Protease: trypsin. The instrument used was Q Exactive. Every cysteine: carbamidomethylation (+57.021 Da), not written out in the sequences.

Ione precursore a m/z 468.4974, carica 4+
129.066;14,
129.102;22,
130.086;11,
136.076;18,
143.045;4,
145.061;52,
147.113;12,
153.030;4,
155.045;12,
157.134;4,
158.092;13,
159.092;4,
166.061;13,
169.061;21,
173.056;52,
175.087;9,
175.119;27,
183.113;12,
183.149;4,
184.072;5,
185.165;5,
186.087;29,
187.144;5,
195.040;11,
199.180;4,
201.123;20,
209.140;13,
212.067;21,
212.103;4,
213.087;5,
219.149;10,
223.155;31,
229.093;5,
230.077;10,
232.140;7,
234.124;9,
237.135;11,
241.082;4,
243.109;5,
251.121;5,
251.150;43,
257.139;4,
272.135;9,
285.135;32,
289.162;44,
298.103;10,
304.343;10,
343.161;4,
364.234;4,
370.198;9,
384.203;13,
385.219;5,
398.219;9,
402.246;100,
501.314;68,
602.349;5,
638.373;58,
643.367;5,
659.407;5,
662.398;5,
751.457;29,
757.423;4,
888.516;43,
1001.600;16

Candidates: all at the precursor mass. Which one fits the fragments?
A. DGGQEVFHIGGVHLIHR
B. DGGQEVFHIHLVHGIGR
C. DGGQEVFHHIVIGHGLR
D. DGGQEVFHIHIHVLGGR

Chosen: D (DGGQEVFHIHIHVLGGR).

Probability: 99%
Fragment ions:
| m/z | ion |
|---|---|
| 145.061 | a2 |
| 155.045 | b2-H2O |
| 158.092 | y1-NH3 |
| 173.056 | b2 |
| 175.119 | y1 |
| 186.087 | internal GQ |
| 209.140 | internal HV-CO |
| 212.067 | b3-H2O |
| 223.155 | internal HI-CO |
| 230.077 | b3 |
| 232.140 | y2 |
| 237.135 | internal HV |
| 243.109 | internal GGQ |
| 251.150 | internal HI |
| 257.139 | internal FH-CO |
| 272.135 | y3-NH3 |
| 285.135 | internal FH |
| 289.162 | y3 |
| 364.234 | internal IHI |
| 384.203 | internal VFH |
| 385.219 | y4-NH3 |
| 398.219 | internal FHI |
| 402.246 | y4 |
| 501.314 | y5 |
| 638.373 | y6 |
| 643.367 | y11++ |
| 751.457 | y7 |
| 757.423 | y13++ |
| 888.516 | y8 |
| 1001.600 | y9 |